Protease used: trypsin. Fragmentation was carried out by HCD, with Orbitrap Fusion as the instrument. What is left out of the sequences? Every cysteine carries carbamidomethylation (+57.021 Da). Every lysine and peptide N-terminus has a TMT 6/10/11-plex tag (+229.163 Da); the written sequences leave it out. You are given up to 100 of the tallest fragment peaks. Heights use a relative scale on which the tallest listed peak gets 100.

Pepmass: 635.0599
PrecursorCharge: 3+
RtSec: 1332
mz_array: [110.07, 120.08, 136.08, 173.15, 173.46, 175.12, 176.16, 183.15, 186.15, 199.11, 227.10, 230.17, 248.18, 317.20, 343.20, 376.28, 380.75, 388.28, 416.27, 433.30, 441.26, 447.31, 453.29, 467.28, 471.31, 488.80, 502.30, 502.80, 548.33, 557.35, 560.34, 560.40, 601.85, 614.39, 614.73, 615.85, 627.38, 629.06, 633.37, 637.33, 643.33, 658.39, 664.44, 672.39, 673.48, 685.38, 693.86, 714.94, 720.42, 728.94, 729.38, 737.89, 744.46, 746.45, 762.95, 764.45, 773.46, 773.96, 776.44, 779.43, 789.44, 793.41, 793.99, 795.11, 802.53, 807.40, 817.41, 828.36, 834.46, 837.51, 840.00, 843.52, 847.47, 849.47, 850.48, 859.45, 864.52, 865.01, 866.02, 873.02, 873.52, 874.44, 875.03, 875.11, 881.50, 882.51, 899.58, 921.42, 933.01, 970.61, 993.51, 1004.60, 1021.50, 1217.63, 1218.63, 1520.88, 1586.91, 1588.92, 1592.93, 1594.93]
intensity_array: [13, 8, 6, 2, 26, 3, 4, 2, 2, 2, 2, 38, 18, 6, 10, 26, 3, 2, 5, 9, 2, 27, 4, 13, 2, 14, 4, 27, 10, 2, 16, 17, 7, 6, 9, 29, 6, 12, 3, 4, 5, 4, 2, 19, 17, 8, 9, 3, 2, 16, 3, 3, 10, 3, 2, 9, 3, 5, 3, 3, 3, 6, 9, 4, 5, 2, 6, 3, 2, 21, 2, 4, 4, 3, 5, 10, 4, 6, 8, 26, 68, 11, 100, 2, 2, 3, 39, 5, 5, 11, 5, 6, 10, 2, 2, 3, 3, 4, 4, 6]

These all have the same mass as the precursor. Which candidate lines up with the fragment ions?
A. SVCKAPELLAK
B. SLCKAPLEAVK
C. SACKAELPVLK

A = SVCKAPELLAK.

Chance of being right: 0.99
Interpreted peaks: 230.17 cleaved tag; 317.20 b1; 376.28 y1; 388.28 a2; 416.27 b2; 447.31 y2; 467.28 b4^2; 502.80 b5^2; 560.40 y3; 615.85 b7^2; 629.06 precursor-18^3; 664.44 y8^2; 672.39 b8^2; 673.48 y4; 720.42 b9-17^2; 728.94 b9^2; 744.46 y9^2; 764.45 b10^2; 793.99 y10^2; 802.53 y5; 899.58 y6; 970.61 y7; 1004.60 b5
Likely co-fragmented peptide: ETLEDGFPVHDGK, 3+, precursor 634.67. Ions: 433.30 y2; 548.33 y3; 685.38 y4; 817.41 b5; 874.44 b6; 881.50 y6; 1021.50 b7; 1217.63 b9